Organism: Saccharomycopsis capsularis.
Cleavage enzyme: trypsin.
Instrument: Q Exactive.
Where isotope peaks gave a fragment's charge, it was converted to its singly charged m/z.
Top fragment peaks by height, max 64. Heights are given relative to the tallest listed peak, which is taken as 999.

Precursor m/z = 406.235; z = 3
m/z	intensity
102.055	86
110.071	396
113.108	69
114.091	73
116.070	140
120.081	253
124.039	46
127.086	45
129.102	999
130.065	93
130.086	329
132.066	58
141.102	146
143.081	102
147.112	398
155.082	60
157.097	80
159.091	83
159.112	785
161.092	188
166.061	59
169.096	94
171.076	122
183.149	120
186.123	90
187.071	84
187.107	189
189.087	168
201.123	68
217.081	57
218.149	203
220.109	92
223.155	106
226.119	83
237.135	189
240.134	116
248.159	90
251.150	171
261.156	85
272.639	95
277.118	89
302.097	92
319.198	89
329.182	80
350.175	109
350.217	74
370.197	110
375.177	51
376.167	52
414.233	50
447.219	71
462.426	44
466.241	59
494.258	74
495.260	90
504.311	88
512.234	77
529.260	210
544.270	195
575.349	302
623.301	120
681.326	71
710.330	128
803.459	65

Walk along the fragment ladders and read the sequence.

The 3+ precursor ion, m/z 406.235, has neutral mass 1215.683 Da.

Reading from the C-terminal end, the y series starts at water plus a proton (19.018):
y1 147.112: +128.094 = K
y2 248.159: +101.047 = T
y3 319.198: +71.039 = A
y4 504.311: +185.113 = K(+57.02)
y5 575.349: +71.038 = A
y7 803.459: +228.110 = possibly D + L/I, or E + V, or M + P (order not shown)
How far from the last y ion to MH+? 413.23 = unidentified residues

b series | from N-terminus | start H+ (1.007):
b? 414.233: +413.226 = unidentified residues
b? 529.260: +115.027 = D

b 529.260 plus y 575.349 differs from the neutral mass plus two protons by 113.09 = L/I

From these steps alone: <413.226>DLAK(cam)ATK. I and L are not distinguished.

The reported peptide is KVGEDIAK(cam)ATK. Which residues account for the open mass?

413.226 = KVGE (calculated 413.227)
The whole peptide comes to 1215.682 Da, against 1215.683 measured.

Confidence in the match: 0.90
Peak assignments: 102.055 [imm E], 116.070 [y2-NH3++], 129.102 [y1-H2O], 130.086 [y1-NH3], 147.112 [y1], 248.159 [y2], 302.097 [internal GED], 319.198 [y3], 414.233 [b4], 495.260 [y9++], 504.311 [y4], 512.234 [b5-NH3], 529.260 [b5], 575.349 [y5], 803.459 [y7]